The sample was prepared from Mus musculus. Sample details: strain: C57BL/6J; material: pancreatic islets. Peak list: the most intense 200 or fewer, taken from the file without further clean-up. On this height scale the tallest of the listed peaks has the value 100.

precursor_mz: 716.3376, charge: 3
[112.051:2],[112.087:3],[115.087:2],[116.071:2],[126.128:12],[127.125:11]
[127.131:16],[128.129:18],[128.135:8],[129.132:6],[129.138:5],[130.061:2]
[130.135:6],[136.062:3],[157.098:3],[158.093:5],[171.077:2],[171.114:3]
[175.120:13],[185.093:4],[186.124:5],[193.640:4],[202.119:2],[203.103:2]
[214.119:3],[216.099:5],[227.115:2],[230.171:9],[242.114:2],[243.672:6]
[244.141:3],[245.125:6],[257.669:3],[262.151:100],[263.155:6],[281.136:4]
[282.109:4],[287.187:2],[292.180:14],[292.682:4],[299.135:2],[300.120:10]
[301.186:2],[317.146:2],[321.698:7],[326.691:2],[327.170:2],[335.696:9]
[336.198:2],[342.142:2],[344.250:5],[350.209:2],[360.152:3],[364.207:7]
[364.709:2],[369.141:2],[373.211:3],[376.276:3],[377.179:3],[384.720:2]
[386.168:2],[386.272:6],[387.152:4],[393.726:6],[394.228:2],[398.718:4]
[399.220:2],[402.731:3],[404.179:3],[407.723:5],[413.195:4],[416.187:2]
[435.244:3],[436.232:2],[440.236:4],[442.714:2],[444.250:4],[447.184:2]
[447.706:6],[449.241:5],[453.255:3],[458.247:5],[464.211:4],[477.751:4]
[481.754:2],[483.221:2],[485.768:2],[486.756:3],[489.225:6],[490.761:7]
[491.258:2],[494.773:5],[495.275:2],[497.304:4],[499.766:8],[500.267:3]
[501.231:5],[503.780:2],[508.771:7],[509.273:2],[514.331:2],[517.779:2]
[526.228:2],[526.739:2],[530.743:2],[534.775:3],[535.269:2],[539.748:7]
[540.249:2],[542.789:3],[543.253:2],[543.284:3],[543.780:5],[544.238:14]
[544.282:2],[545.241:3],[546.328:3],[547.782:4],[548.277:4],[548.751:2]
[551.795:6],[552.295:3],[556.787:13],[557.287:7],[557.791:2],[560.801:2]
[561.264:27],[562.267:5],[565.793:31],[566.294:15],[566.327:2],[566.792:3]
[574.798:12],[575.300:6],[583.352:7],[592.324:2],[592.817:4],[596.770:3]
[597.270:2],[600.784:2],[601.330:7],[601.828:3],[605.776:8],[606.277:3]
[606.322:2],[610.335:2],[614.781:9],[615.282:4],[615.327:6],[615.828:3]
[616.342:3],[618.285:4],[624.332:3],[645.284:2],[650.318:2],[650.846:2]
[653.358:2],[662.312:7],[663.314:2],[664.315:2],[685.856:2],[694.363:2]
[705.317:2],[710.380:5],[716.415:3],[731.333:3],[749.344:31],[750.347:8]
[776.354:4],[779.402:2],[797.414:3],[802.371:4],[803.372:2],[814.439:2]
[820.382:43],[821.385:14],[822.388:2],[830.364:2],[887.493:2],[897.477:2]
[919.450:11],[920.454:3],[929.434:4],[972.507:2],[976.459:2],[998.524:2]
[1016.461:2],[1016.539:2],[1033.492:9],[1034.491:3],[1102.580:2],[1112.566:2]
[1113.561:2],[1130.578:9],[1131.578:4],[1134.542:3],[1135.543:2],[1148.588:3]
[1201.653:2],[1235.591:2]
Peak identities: 175.120 = y1 | 262.151 = y2 | 377.179 = y3 | 464.211 = y4 | 561.264 = y5 | 281.136 = y5^2+ | 662.312 = y6 | 749.344 = y7 | 820.382 = y8 | 919.450 = y9 | 1033.492 = y10 | 1134.542 = y11 | 1235.591 = y12 | 386.272 = b1 | 193.640 = b1^2+ | 514.331 = b2 | 257.669 = b2^2+ | 413.195 = b5^2+ | 614.781 = b9^2+ | 158.093 = y1-NH3 | 244.141 = y2-H2O | 245.125 = y2-NH3 | 360.152 = y3-NH3 | 447.184 = y4-NH3 | 543.253 = y5-H2O | 544.238 = y5-NH3 | 645.284 = y6-NH3 | 731.333 = y7-H2O | 802.371 = y8-H2O | 1016.461 = y10-NH3 | 497.304 = b2-NH3 | 583.352 = b3-H3PO4 | 292.180 = b3-H3PO4^2+ | 335.696 = b4-H3PO4^2+ | 364.207 = b5-H3PO4^2+ | 814.439 = b6-H3PO4 | 407.723 = b6-H3PO4^2+ | 447.706 = b6-H2O^2+ | 458.247 = b7-H3PO4^2+ | 1016.539 = b8-H3PO4 | 508.771 = b8-H3PO4^2+ | 548.751 = b8-H2O^2+ | 1130.578 = b9-H3PO4 | 565.793 = b9-H3PO4^2+ | 605.776 = b9-H2O^2+ | 615.327 = b10-H3PO4^2+ | 650.846 = b11-H3PO4^2+ | 694.363 = b12-H3PO4^2+ | 157.098 = internal PS-CO | 171.114 = internal VA | 185.093 = internal PS | 186.124 = internal NV-CO | 203.103 = internal TT | 214.119 = internal NV | 216.099 = internal TN | 282.109 = internal PSD-H2O | 299.135 = internal TTN-H2O | 300.120 = internal PSD | 317.146 = internal TTN | 387.152 = internal PSDS | 404.179 = internal STTN | 112.087 = R-NH3 immonium | 230.171 = intact tag | 126.128 = tag reporter | 127.125 = tag reporter | 127.131 = tag reporter | 128.129 = tag reporter | 128.135 = tag reporter | 129.132 = tag reporter | 129.138 = tag reporter | 130.135 = tag reporter | 263.155 = y2 isotope | 292.682 = b3-H3PO4^2+ isotope | 336.198 = b4-H3PO4^2+ isotope | 364.709 = b5-H3PO4^2+ isotope | 509.273 = b8-H3PO4^2+ isotope | 545.241 = y5-NH3 isotope | 562.267 = y5 isotope | 566.294 = b9-H3PO4^2+ isotope | 566.792 = b9-H3PO4^2+ 2nd isotope | 606.277 = b9-H2O^2+ isotope | 615.282 = b9^2+ isotope | 615.828 = b10-H3PO4^2+ isotope | 663.314 = y6 isotope | 664.315 = y6 2nd isotope | 750.347 = y7 isotope | 803.372 = y8-H2O isotope | 821.385 = y8 isotope | 822.388 = y8 2nd isotope | 920.454 = y9 isotope | 1034.491 = y10 isotope | 1131.578 = b9-H3PO4 isotope | 1135.543 = y11 isotope
Leading candidate: (+229.16)-RQS(+79.97)SGSTTNVASTPSDSR
Est. probability: 95%
Formula: C78[13C]4H141N27[15N]O37P; Cleavages seen: 15 of 17; Stretches of unproven order: S3-G5